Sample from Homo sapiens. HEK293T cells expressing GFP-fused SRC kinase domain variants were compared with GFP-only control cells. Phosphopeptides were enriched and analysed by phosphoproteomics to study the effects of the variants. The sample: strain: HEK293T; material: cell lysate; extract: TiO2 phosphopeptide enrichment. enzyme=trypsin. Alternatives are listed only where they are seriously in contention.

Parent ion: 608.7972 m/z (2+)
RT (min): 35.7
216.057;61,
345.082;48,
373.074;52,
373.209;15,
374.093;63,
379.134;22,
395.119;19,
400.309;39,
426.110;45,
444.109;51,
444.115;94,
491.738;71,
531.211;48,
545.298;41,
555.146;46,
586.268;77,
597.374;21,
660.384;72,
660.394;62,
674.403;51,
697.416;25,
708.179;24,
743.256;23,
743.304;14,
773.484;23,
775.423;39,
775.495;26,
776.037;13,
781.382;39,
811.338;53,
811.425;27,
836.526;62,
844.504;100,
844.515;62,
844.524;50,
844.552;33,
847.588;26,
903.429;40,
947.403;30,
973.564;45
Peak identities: 345.082 (a2), 373.074 (b2), 426.110 (b3-H2O), 444.115 (b3), 660.394 (y6), 743.256 (b6), 773.484 (y7), 844.515 (y8), 973.564 (y9)
Rank 1: Y[Phospho]EALGEIITK
Match confidence: 0.99
Modified residues: phosphorylation on Y1 | Formula: C52H86N11O20P | Share of listed intensity explained: 26% | Bonds covered: 5 of 9 | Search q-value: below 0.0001 | Protein match: Cotranscriptional regulator ARB2A (ARB2A, Q8WUF8) | Taxon: Homo sapiens | Order taken from the database: G5-E6, I7-K10